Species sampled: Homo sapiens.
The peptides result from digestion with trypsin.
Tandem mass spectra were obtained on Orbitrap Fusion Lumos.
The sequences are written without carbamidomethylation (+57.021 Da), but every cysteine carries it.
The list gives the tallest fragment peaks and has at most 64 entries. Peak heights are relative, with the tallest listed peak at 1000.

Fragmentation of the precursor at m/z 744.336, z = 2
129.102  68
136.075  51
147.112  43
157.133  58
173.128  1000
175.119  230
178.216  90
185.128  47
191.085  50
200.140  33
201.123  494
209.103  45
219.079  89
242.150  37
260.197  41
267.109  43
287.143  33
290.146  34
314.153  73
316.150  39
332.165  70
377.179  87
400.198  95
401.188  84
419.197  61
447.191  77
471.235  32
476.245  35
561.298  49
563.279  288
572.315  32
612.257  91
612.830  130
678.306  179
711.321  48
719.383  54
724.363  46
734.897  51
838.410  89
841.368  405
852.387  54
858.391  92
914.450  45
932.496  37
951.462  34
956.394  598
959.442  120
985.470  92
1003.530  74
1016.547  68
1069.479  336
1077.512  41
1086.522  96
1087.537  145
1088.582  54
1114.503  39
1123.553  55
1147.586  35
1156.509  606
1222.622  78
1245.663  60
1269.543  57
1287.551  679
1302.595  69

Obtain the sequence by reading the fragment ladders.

Precursor m/z 744.336 at 2+ works out to 1486.657 Da neutral mass.

y series, read from the C-terminus, starting from water plus a proton (19.018):
y1 175.119: +156.101 = R
y2 290.146: +115.027 = D
y3 377.179: +87.033 = S
y4 476.245: +99.066 = V
y5 563.279: +87.034 = S
y6 678.306: +115.027 = D
y7 841.368: +163.062 = Y
y8 956.394: +115.026 = D
y9 1069.479: +113.085 = L/I
y10 1156.509: +87.030 = S
y11 1287.551: +131.042 = M
Going from the last y ion to the whole peptide (MH+): 200.11 = maybe L/I + S, or T + V; order not shown

Take a proton (1.007) as the start and read the b series from the N-terminus:
b2 201.123: +200.116 = maybe L/I + S, or T + V; order not shown
b3 332.165: +131.042 = M
b4 419.197: +87.032 = S

That gives [200.116 Da]MSLDYDSVSDR; these steps do not settle the rest. I and L are not distinguished.

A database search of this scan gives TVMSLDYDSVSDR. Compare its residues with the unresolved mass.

TV weighs 200.116, for the gap of 200.116.
The peptide's calculated mass is 1486.661 Da.

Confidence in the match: confident
Annotated peaks: y1 175.119, y2 290.146, y3 377.179, y4 476.245, y5 563.279, y6 678.306, y7 841.368, y8 956.394, y9 1069.479, y10 1156.509, y11 1287.551, b2 201.123, b3 332.165, b4 419.197, y11-H2O 1269.543, b3-H2O 314.153, b4-H2O 401.188, a2 173.128, int MS-CO 191.085, int MS 219.079, int SLD 316.150, int MSLD 447.191, Y immonium 136.075